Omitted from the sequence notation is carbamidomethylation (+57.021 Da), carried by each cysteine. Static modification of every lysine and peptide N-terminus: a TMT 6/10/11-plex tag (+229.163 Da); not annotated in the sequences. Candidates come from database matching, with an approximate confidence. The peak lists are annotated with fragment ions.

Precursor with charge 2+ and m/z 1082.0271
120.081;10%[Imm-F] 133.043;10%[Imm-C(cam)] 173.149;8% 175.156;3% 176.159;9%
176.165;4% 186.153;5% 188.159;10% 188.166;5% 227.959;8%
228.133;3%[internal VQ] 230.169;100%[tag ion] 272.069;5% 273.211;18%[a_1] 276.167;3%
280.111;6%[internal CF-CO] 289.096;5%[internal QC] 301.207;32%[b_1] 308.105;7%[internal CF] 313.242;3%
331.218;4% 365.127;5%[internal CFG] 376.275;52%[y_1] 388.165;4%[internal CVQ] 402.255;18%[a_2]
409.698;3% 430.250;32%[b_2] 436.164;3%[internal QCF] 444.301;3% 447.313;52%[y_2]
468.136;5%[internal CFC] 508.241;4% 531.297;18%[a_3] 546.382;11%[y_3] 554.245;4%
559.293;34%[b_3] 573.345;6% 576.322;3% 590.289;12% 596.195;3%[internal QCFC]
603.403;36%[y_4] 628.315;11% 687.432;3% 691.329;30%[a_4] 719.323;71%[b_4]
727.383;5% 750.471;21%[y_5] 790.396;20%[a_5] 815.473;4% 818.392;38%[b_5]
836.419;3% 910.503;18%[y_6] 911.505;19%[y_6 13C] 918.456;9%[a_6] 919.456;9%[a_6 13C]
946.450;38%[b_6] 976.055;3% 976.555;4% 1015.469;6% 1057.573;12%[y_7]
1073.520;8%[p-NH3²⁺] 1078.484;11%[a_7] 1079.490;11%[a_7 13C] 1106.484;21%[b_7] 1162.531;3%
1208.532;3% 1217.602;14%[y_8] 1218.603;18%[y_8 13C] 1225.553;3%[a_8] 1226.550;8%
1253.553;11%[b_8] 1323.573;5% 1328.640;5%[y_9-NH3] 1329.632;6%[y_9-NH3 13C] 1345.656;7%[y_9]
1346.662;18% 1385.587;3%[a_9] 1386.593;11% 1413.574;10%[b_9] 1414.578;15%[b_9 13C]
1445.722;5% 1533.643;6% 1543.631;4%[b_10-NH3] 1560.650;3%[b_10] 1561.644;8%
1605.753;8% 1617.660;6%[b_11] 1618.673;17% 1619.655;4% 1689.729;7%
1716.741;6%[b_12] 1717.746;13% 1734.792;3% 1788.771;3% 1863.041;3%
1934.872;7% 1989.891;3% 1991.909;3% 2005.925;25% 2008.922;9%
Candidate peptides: {"AEECVQCFCFGVAK": "near certain"}
Modifications: only the fixed ones
Formula: C88[13C]8H149N21[15N]2O27S3
Calculated monoisotopic mass: 2162.0364 Da
Intensity explained: 74%
Bonds covered: 13 of 13
Source protein: Terribly reduced optic lobes, isoform BD (trol, A0ACD4DAU3)
Residues: 1669-1682
Precursor neutral mass: 2162.040 Da
Stretches of unproven order: none

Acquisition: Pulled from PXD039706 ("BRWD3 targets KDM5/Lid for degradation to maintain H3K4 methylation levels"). The sample was prepared from Drosophila melanogaster. Sample details: material: embryos; time: 18-24 h after egg laying; extract: anti-HA immunoprecipitation; mixed conditions: BRWD3-HA IP and Oregon-R control IP, 3 replicates each. The peptides result from digestion with trypsin. Acquisition details: instrument Orbitrap Fusion, fragmentation HCD.